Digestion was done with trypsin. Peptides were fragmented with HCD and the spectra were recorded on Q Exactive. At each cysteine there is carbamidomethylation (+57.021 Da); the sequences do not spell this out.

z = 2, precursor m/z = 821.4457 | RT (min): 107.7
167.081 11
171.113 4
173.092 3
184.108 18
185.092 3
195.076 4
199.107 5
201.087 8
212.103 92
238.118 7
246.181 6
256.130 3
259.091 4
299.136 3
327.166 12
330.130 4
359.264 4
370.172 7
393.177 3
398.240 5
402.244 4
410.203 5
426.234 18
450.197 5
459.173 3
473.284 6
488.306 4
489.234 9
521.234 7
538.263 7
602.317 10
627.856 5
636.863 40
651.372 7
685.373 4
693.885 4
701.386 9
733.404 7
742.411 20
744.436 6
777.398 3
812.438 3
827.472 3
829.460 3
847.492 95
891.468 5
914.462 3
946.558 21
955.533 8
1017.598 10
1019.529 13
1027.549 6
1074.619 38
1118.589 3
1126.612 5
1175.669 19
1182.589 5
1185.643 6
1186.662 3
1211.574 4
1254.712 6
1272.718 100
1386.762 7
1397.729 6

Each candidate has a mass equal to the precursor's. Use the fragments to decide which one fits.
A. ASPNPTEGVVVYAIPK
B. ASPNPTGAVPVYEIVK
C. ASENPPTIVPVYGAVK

B: ASPNPTGAVPVYEIVK.

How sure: 99%
Matched peaks: 167.081 internal SP-H2O, 171.113 internal AV, 184.108 internal PN-CO, 185.092 internal SP, 199.107 internal PT, 212.103 internal PN, 238.118 b3-H2O, 246.181 y2, 256.130 b3, 299.136 internal SPN, 327.166 internal PTGA, 359.264 y3, 370.172 b4, 410.203 internal PNPT, 426.234 internal PTGAV, 450.197 b5-NH3, 488.306 y4, 489.234 internal PVYE, 538.263 internal PNPTGA, 602.317 internal PVYEI, 627.856 y12-H2O++, 636.863 y12++, 651.372 y5, 685.373 y13-NH3++, 693.885 y13++, 701.386 internal PVYEIV, 742.411 y14++, 812.438 p-H2O++, 847.492 y7, 946.558 y8, 1017.598 y9, 1074.619 y10, 1175.669 y11, 1254.712 y12-H2O, 1272.718 y12, 1386.762 y13
Probably mixed in: AEEEYGAM[Oxidation]SAIAGAVR (2+), giving 201.087 b2, 330.130 b3, 402.244 y4, 459.173 b4, 473.284 y5, 744.436 y8, 891.468 y9, 1019.529 y11, 1182.589 y12